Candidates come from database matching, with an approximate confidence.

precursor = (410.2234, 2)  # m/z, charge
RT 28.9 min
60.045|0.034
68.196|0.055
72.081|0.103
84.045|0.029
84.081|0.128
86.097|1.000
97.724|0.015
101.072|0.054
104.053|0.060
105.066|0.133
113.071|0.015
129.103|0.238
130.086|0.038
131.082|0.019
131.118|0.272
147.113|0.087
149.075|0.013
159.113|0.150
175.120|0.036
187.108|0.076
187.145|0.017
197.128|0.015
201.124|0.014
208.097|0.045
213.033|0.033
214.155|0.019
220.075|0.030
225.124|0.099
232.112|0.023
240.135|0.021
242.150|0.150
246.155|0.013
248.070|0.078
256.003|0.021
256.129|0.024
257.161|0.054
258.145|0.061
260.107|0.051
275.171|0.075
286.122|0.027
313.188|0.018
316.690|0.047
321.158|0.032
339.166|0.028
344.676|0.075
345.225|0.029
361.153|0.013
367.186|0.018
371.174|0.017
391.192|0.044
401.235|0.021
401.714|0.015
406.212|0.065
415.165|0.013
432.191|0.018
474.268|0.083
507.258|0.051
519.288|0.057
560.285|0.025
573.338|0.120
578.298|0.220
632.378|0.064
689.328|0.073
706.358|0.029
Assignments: y1+ = 147.113 | y2+ = 275.171 | y3+ = 406.212 | y4+ = 507.258 | y5+ = 578.298 | y6+ = 706.358 | b2+ = 242.150 | b3+ = 313.188 | y1-H2O+ = 129.103 | y1-NH3+ = 130.086 | y2-H2O+ = 257.161 | y2-NH3+ = 258.145 | y5-H2O+ = 560.285 | y6-NH3+ = 689.328 | y6-H2O++ = 344.676 | b2-NH3+ = 225.124 | a2+ = 214.155 | precursor-NH3++ = 401.714 | int(MQ-CO) = 232.112 | int(MQ) = 260.107 | int(TMQ) = 361.153 | int(QATM) = 432.191 | imm(Q-NH3) = 84.045 | imm(K-NH3) = 84.081 | imm(L/I) = 86.097 | imm(Q) = 101.072 | imm(M) = 104.053
First choice: LQATMQK
ID confidence: 99%
Elemental formula: C34H62N10O11S
Precursor error: +0.3 ppm
Bonds covered: 6 of 6
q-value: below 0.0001
Observed mass: 818.432 Da
Order not shown by the fragments: none

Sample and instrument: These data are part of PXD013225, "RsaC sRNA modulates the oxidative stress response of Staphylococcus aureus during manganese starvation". The sample was prepared from Staphylococcus aureus. Sample details: material: cytoplasmic proteins; method: label-free nanoLC-MS/MS. The digestion used trypsin.